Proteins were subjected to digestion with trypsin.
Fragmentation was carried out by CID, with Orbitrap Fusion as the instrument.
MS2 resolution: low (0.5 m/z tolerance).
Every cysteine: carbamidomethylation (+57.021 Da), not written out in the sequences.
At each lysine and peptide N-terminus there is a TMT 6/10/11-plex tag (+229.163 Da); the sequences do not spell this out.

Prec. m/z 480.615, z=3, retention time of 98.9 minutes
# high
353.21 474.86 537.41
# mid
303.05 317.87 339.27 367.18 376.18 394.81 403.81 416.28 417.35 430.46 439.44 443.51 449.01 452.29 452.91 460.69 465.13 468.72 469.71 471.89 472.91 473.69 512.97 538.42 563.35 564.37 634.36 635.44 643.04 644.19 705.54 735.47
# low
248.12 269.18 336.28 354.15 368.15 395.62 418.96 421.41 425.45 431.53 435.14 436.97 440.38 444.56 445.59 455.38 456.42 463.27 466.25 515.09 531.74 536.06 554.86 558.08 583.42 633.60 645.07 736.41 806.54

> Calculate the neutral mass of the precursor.
Result 1438.823 Da; calc: (m/z − 1.00728) × 3.

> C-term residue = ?
Arginine, R.

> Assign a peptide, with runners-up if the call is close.
1. HLGPATAFLQR - 99%

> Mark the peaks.
prec-H2O+++ 474.86; b5++ 353.21; y10++ or b3+ 537.41; y4+ 563.35; b6-H2O++ or y7-H2O++ 394.81; b7-H2O++ 430.46; b7++ 439.44; a2+ or y8++ 452.29; y5+ or b4+ 634.36; y9-H2O++ 471.89; y7++ or b6++ 403.81; b1+ 367.18; y3+ 416.28; y6+ 735.47; y8-H2O++ 443.51; y4+ iso1 564.37; b8++ 512.97; a1+ 339.27; y6+ iso1 736.41

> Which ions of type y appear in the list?
y3, y4 and y6.

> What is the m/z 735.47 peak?
At m/z 735.47 the ion is y6+, which denotes the last 6 residues (TAFLQR), charge 1+.

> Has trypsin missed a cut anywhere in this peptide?
Zero missed sites.

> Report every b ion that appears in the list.
b1, b5, b7 and b8.